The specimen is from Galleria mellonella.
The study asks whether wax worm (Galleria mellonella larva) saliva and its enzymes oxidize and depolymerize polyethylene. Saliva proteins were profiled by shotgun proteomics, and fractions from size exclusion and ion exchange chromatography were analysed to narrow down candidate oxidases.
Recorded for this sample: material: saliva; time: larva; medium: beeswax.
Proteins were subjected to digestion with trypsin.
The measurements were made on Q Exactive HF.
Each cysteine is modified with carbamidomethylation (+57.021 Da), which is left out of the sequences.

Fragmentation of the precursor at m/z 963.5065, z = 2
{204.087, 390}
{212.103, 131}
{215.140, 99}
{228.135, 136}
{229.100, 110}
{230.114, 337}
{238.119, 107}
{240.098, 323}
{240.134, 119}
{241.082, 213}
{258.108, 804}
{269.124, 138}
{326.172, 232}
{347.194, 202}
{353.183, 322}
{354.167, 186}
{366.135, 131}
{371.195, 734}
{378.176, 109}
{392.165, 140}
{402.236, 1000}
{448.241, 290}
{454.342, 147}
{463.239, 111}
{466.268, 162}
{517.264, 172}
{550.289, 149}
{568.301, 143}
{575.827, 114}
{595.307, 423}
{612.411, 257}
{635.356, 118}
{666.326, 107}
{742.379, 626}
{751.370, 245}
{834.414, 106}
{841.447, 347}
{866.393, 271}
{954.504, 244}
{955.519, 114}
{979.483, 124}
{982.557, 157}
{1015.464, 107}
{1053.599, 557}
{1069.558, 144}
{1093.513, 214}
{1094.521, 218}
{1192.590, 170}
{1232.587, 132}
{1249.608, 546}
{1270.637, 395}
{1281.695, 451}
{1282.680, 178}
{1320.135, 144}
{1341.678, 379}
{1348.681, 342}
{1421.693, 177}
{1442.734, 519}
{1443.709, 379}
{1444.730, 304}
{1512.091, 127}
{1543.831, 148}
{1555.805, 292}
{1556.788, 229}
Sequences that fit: {"QEILTASNDIVFFTAEK": "90%"}
Mods: none; Chemical formula: C87H136N20O29; Precursor error: +10.5 ppm; Explained intensity: 43%; Bonds covered: 11 of 16; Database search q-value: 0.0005; Taxon: Galleria mellonella; Order not shown by the fragments: Q1-E2, S7-N8, D9-I10, A15-K17
Fragment matches: 215.140 = internal LT; 230.114 = a2; 240.098 = b2-H2O; 241.082 = b2-NH3; 258.108 = b2; 347.194 = y3; 353.183 = b3-H2O; 354.167 = b3-NH3; 371.195 = b3; 448.241 = y4; 466.268 = b4-H2O; 568.301 = b5-NH3; 595.307 = y5; 742.379 = y6; 841.447 = y7; 954.504 = prec-H2O²⁺; 1069.558 = y9; 1270.637 = y11; 1341.678 = y12; 1442.734 = y13; 1555.805 = y14